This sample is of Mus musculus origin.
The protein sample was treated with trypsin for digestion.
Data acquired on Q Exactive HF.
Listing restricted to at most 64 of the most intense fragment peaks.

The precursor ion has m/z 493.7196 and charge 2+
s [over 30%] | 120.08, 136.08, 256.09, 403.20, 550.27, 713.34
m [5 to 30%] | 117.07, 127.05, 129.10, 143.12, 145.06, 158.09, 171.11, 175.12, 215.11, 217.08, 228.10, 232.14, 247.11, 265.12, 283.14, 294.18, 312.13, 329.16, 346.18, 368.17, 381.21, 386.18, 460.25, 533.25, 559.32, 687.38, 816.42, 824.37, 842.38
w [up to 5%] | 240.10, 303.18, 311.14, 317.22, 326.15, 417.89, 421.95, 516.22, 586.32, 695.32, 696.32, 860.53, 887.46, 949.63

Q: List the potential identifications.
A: GSEYFGNGR
Conf.: near certain

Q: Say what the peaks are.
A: y5+ 550.27; y4+ 403.20; y6+ 713.34; b3-H2O+ 256.09; immonium Y 136.08; immonium F 120.08; b2-H2O+ 127.05; y1+ 175.12; b2+ 145.06; y1-NH3+ 158.09; y7+ 842.38; a2+ 117.07; internal-YF-CO 283.14; y3+ 346.18; y2+ 232.14; y4-NH3+ 386.18; y3-NH3+ 329.16; y5-NH3+ 533.25; y2-NH3+ 215.11; internal-SE 217.08; y7-H2O+ 824.37; internal-YF 311.14; y6-NH3+ 696.32

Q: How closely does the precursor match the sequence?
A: Expected m/z 493.7200; deviation -0.7 ppm.

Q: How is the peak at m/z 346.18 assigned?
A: The peak at m/z 346.18 is assigned to y3+, which represents the last 3 residues (NGR), charge 1+.